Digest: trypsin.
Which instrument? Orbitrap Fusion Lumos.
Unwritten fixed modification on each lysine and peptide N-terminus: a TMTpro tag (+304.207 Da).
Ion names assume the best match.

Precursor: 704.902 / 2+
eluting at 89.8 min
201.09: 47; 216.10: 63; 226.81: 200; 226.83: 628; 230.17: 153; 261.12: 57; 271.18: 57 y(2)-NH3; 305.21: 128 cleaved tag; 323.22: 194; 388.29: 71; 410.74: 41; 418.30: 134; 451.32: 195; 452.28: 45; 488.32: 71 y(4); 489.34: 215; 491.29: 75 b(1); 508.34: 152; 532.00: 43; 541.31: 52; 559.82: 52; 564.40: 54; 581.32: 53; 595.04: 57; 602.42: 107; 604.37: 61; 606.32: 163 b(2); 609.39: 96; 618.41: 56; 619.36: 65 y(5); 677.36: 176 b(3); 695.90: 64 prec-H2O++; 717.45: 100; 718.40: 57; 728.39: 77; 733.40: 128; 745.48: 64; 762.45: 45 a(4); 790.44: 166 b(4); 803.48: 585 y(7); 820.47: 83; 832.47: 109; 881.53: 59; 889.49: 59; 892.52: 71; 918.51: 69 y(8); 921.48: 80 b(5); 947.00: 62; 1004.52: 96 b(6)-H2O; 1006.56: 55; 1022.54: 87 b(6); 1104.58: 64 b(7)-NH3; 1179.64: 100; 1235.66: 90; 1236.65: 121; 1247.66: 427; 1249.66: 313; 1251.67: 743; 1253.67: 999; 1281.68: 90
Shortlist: {"WN[Deamidated]AIMTVLR": "confident, 99%"}
Modifications: deamidation on N2
Calculated mass: 1407.7869 Da
Share of listed intensity explained: 23%
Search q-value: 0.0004
Order taken from the database: V7-R9